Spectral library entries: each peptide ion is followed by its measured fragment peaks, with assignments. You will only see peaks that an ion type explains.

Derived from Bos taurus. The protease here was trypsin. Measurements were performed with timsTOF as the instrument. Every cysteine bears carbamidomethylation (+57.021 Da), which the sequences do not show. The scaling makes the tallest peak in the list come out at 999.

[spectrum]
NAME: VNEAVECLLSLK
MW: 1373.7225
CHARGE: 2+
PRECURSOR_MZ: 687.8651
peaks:
1. 214.117,110 (b2)
2. 260.198,94 (y2)
3. 290.078,49 (int. EC)
4. 315.127,114 (int. NEA)
5. 343.157,79 (b3)
6. 347.226,170 (y3)
7. 414.193,316 (b4)
8. 460.309,242 (y4)
9. 485.268,111 (a5)
10. 496.234,74 (b5-NH3)
11. 513.261,67 (b5)
12. 516.241,63 (int. ECLL)
13. 573.389,185 (y5)
14. 624.300,58 (b6-H2O)
15. 733.418,264 (y6)
16. 802.335,106 (b7)
17. 862.461,999 (y7)
18. 943.514,79 (y8-H2O)
19. 961.529,840 (y8)
20. 1032.570,655 (y9)
21. 1161.608,477 (y10)
22. 1374.713,158 (p)
Match probability: 99%